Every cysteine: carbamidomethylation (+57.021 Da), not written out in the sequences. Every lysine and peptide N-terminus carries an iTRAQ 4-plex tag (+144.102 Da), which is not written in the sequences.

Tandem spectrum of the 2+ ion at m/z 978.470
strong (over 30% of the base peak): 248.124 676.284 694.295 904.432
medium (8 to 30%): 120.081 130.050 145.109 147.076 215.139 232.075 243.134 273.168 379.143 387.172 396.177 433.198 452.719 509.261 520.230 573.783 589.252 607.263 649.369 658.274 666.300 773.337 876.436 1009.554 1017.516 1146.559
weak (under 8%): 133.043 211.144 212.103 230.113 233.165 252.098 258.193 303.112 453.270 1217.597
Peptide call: QCSSSPLLEACAFLTQ [99%]
Elemental formula: C80[13C]3H134N21[15N]O28S2; Backbone bonds with an ion: 11 of 15; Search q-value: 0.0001; Source protein: Lactotransferrin (Ltf, P08071); Measured neutral mass: 1954.925 Da; Stretches of unproven order: P6-L7, C11-L14
Annotated peaks:
y1: 147.076
y2: 248.124
b1: 273.168
b2: 433.198
b3: 520.230
b4: 607.263
b5: 694.295
b7: 904.432
b8: 1017.516
b9: 1146.559
b10: 1217.597
y1-17: 130.050
y2-18: 230.113
b4-18: 589.252
b5-18: 676.284
b6-18: 773.337
a5: 666.300
a7: 876.436
int(PL): 211.144
int(LT): 215.139
int(AC): 232.075
int(LE): 243.134
int(ACA): 303.112
int(CAF): 379.143
int(PLLE): 453.270
imm(F): 120.081
imm(C(cam)): 133.043
intact tag: 145.109

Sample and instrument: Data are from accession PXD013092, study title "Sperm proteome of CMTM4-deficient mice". This one is from Mus musculus. Sample details: material: sperm; itraq mix: Cmtm4 knockout and wild type. Protein digestion was performed with trypsin. Which instrument? Q Exactive.